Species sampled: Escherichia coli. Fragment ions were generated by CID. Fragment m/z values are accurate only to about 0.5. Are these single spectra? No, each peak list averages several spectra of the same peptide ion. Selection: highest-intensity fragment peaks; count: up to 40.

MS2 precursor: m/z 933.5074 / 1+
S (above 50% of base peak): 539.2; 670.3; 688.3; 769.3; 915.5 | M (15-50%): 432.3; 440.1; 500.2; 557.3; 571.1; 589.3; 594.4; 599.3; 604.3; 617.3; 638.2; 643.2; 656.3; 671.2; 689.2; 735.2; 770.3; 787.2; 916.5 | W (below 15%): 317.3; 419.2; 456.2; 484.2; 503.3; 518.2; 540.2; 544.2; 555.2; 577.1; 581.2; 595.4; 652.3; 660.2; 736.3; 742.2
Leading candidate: VVMTADAVK
Confidence in the match: 99%
Modifications: none
Chemical formula: C40H72N10O13S
Matched intensity: 58%
Bonds covered: 7 of 8
Taxon: Escherichia coli
Assigned peaks: 317.3 y3 +AVK | 432.3 y4 +D | 503.3 y5 +A | 604.3 y6 +T | 735.2 y7 +M | 617.3 b6 | 688.3 b7 +A | 787.2 b8 +V | 484.2 b5-H2O | 599.3 b6-H2O | 670.3 b7-H2O | 769.3 b8-H2O | 589.3 a6 | 915.5 precursor-H2O | 671.2 b7-H2O isotope | 689.2 b7 isotope | 736.3 y7 isotope | 770.3 b8-H2O isotope